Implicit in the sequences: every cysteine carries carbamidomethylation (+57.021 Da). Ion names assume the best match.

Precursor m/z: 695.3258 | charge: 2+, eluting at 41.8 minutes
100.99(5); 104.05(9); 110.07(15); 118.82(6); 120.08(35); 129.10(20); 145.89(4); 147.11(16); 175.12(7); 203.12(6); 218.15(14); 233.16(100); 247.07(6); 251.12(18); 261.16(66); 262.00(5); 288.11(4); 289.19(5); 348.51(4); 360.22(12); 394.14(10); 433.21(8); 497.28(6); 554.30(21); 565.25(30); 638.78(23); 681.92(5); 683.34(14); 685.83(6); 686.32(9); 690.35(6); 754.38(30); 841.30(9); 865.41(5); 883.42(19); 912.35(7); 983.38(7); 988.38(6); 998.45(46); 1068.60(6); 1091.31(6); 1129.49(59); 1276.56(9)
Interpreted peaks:
y1	147.11
y2	218.15
y3	289.19
y4	360.22
y5	497.28
y6	554.30
y7	683.34
y8	754.38
y9	883.42
y10	998.45
y11	1129.49
y11 2+	565.25
y12	1276.56
y12 2+	638.78
b2	261.16
y1-H2O	129.10
y9-H2O	865.41
y9-H2O 2+	433.21
a2	233.16
p-H2O 2+	686.32
MD internal	247.07
FMD internal	394.14
imm. M	104.05
imm. H	110.07
imm. F	120.08
Peptide call: IFMDEAEGHAAAK
ID confidence: very strong
Mods: none
Elemental formula: C60H92N16O20S
Theoretical neutral mass: 1388.6395 Da
Mass error: -1.7 ppm
Matched intensity: 83%
Cleavages seen: 12 of 12
Observed mass: 1388.637 Da

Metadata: The sample comes from Marchantia polymorpha. Experimental condition: run type: fraction series; material: thallus with rhizoids; pooled conditions: Tak-1, Tak-2, Mpfer-1, Mpmri-1; extract: strong cation exchange fractionation; fraction: SCX fraction 8. Protease for the digest: trypsin. The instrument in this experiment was Q Exactive Plus; ions were fragmented by HCD.